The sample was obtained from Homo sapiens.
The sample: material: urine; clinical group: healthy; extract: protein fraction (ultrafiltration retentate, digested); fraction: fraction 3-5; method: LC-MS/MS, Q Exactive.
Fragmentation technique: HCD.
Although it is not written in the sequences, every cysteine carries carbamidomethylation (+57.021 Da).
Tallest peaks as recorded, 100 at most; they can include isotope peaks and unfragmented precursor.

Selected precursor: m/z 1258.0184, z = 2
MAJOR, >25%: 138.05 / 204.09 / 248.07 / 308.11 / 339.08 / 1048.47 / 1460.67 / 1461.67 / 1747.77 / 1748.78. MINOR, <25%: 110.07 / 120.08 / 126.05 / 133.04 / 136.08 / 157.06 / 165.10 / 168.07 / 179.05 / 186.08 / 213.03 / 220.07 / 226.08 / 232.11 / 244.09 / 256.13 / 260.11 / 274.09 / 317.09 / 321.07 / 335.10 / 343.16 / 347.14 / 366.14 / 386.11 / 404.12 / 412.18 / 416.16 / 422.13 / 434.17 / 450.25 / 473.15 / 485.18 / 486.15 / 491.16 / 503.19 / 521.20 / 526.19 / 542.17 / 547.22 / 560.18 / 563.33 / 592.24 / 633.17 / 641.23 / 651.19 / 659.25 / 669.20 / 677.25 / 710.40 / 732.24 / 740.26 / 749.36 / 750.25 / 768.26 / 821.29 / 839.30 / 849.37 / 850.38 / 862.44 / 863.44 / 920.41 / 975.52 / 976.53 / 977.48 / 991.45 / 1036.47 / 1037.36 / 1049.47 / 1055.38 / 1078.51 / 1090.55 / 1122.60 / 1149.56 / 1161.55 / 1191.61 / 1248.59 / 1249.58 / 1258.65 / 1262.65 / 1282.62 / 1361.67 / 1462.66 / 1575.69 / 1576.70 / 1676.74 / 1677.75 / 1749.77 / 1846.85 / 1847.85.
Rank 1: SCSSSCVATDPDSIGAAHLIFCC (very high, 99%)
Modifications: only the fixed ones | Theoretical neutral mass: 2514.0284 Da | Precursor error: -2.4 ppm | Bonds covered: 17 of 22 | From protein: Secreted Ly-6/uPAR-related protein 1 (SLURP1, P55000) | Taxon: Homo sapiens | Measured neutral mass: 2514.022 Da | Order not fixed by the main ion series: S1-C2, S5-C6, P11-D12, H18-I20
Assignments: y1 at 179.05 | y2 at 339.08 | y3 at 486.15 | y6 at 849.37 | y7 at 920.41 | y8 at 991.45 | y9 at 1048.47 | y10 at 1161.55 | y11 at 1248.59 | y13 at 1460.67 | y14 at 1575.69 | y15 at 1676.74 | y16 at 1747.77 | y17 at 1846.85 | b2 at 248.07 | b3 at 335.10 | b4 at 422.13 | b6 at 669.20 | b7 at 768.26 | b8 at 839.30 | b10 at 1055.38 | y2-H2O at 321.07 | b3-H2O at 317.09 | b4-H2O at 404.12 | b5-H2O at 491.16 | b6-H2O at 651.19 | b7-H2O at 750.25 | b8-H2O at 821.29 | b10-H2O at 1037.36 | a2 at 220.07 | internal CV-CO at 232.11 | internal CV at 260.11 | internal FC at 308.11 | internal SCV at 347.14 | internal SSCV at 434.17 | imm H at 110.07 | imm F at 120.08 | imm C(cam) at 133.04 | y6 13C at 850.38 | y9 13C at 1049.47 | y11 13C at 1249.58 | y13 13C at 1461.67 | y13 13C2 at 1462.66 | y14 13C at 1576.70 | y15 13C at 1677.75 | y16 13C at 1748.78 | y16 13C2 at 1749.77 | y17 13C at 1847.85